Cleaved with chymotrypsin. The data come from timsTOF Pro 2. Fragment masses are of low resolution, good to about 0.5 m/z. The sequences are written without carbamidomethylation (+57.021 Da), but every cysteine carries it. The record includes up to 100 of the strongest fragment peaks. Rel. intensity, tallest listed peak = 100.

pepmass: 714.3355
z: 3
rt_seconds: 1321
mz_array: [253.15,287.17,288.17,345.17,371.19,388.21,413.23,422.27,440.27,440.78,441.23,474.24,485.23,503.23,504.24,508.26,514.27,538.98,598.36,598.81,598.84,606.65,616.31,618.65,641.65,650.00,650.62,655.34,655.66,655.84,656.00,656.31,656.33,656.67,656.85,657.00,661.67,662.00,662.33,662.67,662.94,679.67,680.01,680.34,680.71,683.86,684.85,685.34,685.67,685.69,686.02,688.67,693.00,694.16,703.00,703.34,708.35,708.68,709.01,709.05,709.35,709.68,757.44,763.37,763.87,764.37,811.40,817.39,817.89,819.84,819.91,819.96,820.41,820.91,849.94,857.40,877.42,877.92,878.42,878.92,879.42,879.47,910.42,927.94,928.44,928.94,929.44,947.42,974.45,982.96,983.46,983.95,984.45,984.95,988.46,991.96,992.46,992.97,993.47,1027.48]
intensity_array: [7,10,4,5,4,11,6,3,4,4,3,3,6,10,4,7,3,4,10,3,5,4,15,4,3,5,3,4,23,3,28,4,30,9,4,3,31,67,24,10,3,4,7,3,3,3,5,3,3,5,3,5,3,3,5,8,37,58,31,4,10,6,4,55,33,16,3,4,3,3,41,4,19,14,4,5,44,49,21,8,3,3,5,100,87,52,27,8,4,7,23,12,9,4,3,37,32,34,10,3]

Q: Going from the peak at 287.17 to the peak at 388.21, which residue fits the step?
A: gap=101.04; residue=threonine (T); residue mass=101.05

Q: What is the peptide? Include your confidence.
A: SAQTDITDDSLDRKSPASSF
Reliability: 99%
Not ruled out: none close

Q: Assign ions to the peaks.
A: y_2 = 253.15, b_3 = 287.17, b_4 = 388.21, b_5 = 503.23, b_5 isotope = 504.24, y_5 = 508.26, b_6 = 616.31, y_12++ = 655.66, y_18+++ = 662.00, p-H2O+++ = 708.68, y_14++ = 763.37, y_15++ = 819.91, y_16++ = 877.42, y_17++ = 927.94, b_9 = 947.42, y_18-NH3++ or y_18-H2O++ = 983.46, y_18++ = 991.96

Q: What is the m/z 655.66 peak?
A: mz=655.66; ion=y_12++; description=the last 12 residues (DSLDRKSPASSF), charge 2+

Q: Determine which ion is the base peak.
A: m/z 927.94, ion y_17++, the last 17 residues (TDITDDSLDRKSPASSF), charge 2+.

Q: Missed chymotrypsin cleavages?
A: Yes, 1; the enzyme did not cut after L11.

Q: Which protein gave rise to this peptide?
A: Microtubule-associated protein 1A (MAP1A, P78559), residues 1274 to 1293.